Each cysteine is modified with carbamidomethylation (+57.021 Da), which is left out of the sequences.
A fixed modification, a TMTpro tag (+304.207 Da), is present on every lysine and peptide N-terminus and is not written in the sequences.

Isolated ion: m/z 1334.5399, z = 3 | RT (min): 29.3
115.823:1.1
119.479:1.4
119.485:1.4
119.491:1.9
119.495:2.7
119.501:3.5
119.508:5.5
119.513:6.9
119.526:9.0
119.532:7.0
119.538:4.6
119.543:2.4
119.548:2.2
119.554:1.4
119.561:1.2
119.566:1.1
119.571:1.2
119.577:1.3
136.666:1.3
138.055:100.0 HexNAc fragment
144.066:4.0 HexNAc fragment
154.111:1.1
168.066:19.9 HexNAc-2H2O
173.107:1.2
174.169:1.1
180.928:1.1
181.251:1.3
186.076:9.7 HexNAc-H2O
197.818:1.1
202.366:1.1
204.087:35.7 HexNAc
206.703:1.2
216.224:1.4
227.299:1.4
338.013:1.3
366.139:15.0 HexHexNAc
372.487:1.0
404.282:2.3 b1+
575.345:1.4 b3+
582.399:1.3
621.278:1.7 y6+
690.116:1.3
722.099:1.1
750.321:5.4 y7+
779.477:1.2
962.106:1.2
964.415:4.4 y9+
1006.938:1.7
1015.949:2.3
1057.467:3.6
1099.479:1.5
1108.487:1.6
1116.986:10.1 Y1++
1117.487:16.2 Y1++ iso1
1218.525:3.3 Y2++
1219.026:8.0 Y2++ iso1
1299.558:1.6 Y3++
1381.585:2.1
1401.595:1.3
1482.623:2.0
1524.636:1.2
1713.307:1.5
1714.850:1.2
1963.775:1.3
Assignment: VNGSCEDVDECATGGR carrying about 1972 Da of N-glycan of unsettled composition
Conf.: good, 90%

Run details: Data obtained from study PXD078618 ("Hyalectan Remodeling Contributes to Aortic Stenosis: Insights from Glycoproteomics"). Sample from Homo sapiens. Experimental condition: material: aortic valve leaflet; extract: guanidine HCl extract, glycopeptide enriched (HILIC-Z); multiplexed groups: control valve, noncalcified and calcified regions of diseased valve, pooled reference. Protease used: trypsin. Tandem mass spectra were obtained on Orbitrap Ascend by means of HCD fragmentation.